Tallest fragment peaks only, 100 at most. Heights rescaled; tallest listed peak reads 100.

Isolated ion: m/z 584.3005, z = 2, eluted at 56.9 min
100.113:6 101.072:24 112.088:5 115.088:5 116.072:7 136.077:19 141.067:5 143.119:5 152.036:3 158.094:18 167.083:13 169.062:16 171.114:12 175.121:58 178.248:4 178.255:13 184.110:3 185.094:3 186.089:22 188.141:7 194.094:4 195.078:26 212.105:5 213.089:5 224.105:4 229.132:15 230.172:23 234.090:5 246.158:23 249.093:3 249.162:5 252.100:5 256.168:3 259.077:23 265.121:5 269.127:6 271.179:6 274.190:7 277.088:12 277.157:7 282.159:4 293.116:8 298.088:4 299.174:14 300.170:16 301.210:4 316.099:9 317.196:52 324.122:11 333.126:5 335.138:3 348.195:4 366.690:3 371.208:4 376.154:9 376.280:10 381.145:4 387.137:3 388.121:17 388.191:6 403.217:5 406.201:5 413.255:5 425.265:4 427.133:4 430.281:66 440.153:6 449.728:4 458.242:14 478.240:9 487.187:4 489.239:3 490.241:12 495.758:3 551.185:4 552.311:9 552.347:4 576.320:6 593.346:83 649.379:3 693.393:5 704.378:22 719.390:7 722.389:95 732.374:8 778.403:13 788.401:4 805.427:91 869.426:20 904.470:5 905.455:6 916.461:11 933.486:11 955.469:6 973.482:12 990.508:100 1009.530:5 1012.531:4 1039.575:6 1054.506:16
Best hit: IGQM[+15.9949]EYLAAR (0.99)
Modified residues: oxidation on M4; Calculated monoisotopic mass: 1166.5754 Da; Matched intensity: 68%; Backbone bonds with an ion: 9 of 9; Measured neutral mass: 1166.586 Da
Fragment assignments:
- y9-CH4SO, 990.51
- y6, 722.39
- y7-CH4SO, 805.43
- y5, 593.35
- y4, 430.28
- y1, 175.12
- y3, 317.20
- Q immonium, 101.07
- y2, 246.16
- internal M[+15.9949]E-H2O, 259.08
- y6-H2O, 704.38
- internal GQ, 186.09
- y7, 869.43
- Y immonium, 136.08
- y1-NH3, 158.09
- y9, 1054.51
- y3-NH3, 300.17
- y2-NH3, 229.13
- b3, 299.17
- y8-H2O 2+, 490.24
- internal M[+15.9949]E, 277.09
- b2, 171.11
- y8-CH4SO, 933.49
- internal EY, 293.12
- internal YL, 277.16
- internal M[+15.9949]EY, 440.15
- y5-NH3, 576.32
- internal EYL-H2O, 388.19
- a3, 271.18
- a2, 143.12
- y4-NH3, 413.26
- internal YL-CO, 249.16
- internal EY-CO, 265.12
- R-NH3 immonium, 112.09
- internal EYL, 406.20
- internal GQM[+15.9949], 333.13
- internal YLA, 348.20
- internal M[+15.9949]E-CO, 249.09
- internal LAA, 256.17

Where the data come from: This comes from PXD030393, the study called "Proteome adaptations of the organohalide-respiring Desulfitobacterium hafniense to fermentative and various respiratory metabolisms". The origin of the sample is Desulfitobacterium hafniense DCB-2. Experimental condition: strain: DCB-2; material: cells; extract: OFF-Gel peptide fraction; fraction: 06. Proteins were cut into peptides with trypsin. Spectra from Orbitrap Fusion Lumos, fragmentation method HCD.